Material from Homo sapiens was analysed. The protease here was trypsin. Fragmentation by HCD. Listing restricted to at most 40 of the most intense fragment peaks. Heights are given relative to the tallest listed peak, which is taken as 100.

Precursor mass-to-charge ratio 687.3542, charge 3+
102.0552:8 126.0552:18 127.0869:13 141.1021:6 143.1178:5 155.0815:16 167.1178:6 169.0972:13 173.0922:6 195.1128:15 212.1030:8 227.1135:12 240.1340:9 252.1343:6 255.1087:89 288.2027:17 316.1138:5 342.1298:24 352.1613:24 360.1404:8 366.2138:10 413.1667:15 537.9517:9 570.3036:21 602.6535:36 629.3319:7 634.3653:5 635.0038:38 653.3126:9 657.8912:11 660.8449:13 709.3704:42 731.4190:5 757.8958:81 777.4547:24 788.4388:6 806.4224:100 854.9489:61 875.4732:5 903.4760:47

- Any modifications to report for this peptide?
  Yes, the peptide has carbamylation on the N-terminus.

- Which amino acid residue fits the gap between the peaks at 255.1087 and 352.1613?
  That is a gap of 97.0526, so it matches proline (P) (residue mass 97.0528).

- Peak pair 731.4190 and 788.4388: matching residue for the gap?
  The distance between the peaks is 57.0198, which fits the residue mass of glycine (G), 57.0215.

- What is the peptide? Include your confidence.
  - [Carbamyl]-GGPPPPPPPPHNSGPPPPPAR, 99%

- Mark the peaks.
  int(GP-CO) 127.0869; int(PA-CO) 141.1021; int(GP) 155.0815; int(PP-CO) 167.1178; int(PA) 169.0972; int(PP) 195.1128; a3 227.1135; int(GPP) 252.1343; b3 255.1087; b4 352.1613; y7++ 366.2138; y18+++ 602.6535; y6 634.3653; y19+++ 635.0038; y13++ 660.8449; y14++ 709.3704; y7 731.4190; y15++ 757.8958; y8 788.4388; y16++ 806.4224; y17++ 854.9489; y9 875.4732; y18++ 903.4760